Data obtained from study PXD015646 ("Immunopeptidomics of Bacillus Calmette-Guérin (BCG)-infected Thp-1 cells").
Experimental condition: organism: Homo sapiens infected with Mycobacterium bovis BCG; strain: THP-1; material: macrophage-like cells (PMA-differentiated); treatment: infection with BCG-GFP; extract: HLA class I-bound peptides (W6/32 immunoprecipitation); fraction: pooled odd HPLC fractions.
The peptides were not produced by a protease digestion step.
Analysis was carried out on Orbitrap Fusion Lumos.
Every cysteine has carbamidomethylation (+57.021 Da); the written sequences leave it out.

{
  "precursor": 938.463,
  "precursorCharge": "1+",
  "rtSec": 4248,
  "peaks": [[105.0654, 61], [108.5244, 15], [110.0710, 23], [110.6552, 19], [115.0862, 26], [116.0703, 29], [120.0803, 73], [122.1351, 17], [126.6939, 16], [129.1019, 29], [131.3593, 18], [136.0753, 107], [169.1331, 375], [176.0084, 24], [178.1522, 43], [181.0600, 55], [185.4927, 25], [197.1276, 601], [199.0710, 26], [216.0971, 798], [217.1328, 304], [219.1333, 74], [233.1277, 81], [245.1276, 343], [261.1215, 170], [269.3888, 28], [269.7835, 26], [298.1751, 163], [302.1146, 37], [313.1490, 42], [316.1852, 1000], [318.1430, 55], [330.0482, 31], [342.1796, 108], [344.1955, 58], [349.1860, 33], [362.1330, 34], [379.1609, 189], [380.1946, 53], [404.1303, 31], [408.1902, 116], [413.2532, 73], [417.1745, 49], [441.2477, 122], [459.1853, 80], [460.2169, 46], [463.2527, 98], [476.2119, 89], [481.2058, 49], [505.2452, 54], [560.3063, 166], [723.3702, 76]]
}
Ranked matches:
#1 SQYPFPVT [99%]
PTMs: none
Chemical formula: C45H63N9O13
Theoretical neutral mass: 937.4545 Da
Bond coverage: 5 of 7
Fragment matches:
ion	m/z
y2	219.1333
y3	316.1852
y4	463.2527
y5	560.3063
y6	723.3702
b2	216.0971
b3	379.1609
b4	476.2119
y3-H2O	298.1751
b4-NH3	459.1853
int PV-CO	169.1331
int PV	197.1276
int PF-CO	217.1328
int YP-CO	233.1277
int PF	245.1276
int YP	261.1215
int PFP	342.1796
int FPV	344.1955
int YPF	408.1902
int PFPV	441.2477
int YPFP	505.2452
imm. F	120.0803
imm. Y	136.0753